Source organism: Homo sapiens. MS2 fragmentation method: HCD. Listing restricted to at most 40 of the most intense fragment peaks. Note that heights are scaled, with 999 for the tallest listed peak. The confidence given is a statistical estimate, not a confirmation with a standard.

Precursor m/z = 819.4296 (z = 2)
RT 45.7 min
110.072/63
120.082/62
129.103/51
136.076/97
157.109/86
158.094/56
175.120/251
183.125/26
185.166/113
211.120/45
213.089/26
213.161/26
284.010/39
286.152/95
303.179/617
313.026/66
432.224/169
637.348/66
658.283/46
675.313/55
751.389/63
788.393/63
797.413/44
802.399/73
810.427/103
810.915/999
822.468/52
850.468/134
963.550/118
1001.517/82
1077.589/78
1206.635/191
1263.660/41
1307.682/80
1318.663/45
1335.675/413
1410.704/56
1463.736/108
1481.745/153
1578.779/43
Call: RAFYVNVLNEEQR (almost certain)
Chemical formula: C72H112N22O22
Monoisotopic mass: 1636.8322 Da
Precursor error: +7.6 ppm
Intensity explained: 91%
Bonds covered: 10 of 12
Measured neutral mass: 1636.845 Da
Residues whose order the peaks leave open: F3-V5
Identified fragments:
110.072/63 [none]
120.082/62 [Imm-F]
129.103/51 [none]
136.076/97 [Imm-Y]
157.109/86 [y1-H2O]
158.094/56 [y1-NH3]
175.120/251 [y1]
183.125/26 [none]
185.166/113 [int VL-CO]
211.120/45 [b2-NH3]
213.089/26 [none]
213.161/26 [int VL]
284.010/39 [none]
286.152/95 [y2-NH3]
303.179/617 [y2]
313.026/66 [none]
432.224/169 [y3]
637.348/66 [b5]
658.283/46 [y5-NH3]
675.313/55 [y5]
751.389/63 [b6]
788.393/63 [y6]
797.413/44 [none]
802.399/73 [none]
810.427/103 [precursor-H2O^2+]
810.915/999 [precursor-NH3^2+]
822.468/52 [a7]
850.468/134 [b7]
963.550/118 [b8]
1001.517/82 [y8]
1077.589/78 [b9]
1206.635/191 [b10]
1263.660/41 [none]
1307.682/80 [a11]
1318.663/45 [b11-NH3]
1335.675/413 [b11]
1410.704/56 [y11]
1463.736/108 [b12]
1481.745/153 [y12]
1578.779/43 [none]